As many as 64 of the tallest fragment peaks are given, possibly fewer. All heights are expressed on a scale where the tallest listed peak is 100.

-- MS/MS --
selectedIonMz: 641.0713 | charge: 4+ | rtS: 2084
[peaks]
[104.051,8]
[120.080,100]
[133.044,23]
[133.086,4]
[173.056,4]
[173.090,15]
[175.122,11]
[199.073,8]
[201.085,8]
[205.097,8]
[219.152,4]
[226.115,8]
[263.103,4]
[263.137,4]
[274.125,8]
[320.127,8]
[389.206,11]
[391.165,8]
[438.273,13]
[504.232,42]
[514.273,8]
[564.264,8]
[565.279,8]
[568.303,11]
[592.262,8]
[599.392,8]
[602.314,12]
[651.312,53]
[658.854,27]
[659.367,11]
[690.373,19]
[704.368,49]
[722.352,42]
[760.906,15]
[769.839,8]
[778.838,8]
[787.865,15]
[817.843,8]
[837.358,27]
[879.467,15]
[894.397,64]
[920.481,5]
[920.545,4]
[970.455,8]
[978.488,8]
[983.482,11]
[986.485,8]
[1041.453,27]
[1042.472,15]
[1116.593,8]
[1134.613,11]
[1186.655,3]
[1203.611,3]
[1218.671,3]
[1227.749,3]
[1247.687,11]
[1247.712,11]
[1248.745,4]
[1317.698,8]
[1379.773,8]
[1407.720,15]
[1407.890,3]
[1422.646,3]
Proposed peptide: LPQVPRPNMTIC(cam)IFGDAFDVDR [99%]
Molecular formula: C113H177N31O33S2
Monoisotopic mass: 2560.2566 Da
Mass error: -0.2 ppm
Explained intensity: 63%
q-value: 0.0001
Measured neutral mass: 2560.256 Da
Residues whose order the peaks leave open: L1-V4, P5-T10, D19-D21
Explained peaks: imm. M 104.051, imm. F 120.080, imm. C(cam) 133.044, int. GD 173.056, y1 175.122, int. FG 205.097, int. FD 263.103, int. IC(cam) 274.125, int. FGD 320.127, int. FGDA 391.165, b4 438.273, y4 504.232, y5 651.312, b12^2 704.368, y6 722.352, b13^2 760.906, y7 837.358, y8 894.397, b16^2 920.481, y9 1041.453, b10-18 1116.593, b10 1134.613, b11 1247.687, b12 1407.720

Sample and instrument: Conditions of this sample: organism: Schwanniomyces etchellsii; strain: CECT 11406; material: yeast cells. Protein cleavage by trypsin. Mass spectrometer used: TripleTOF 6600+.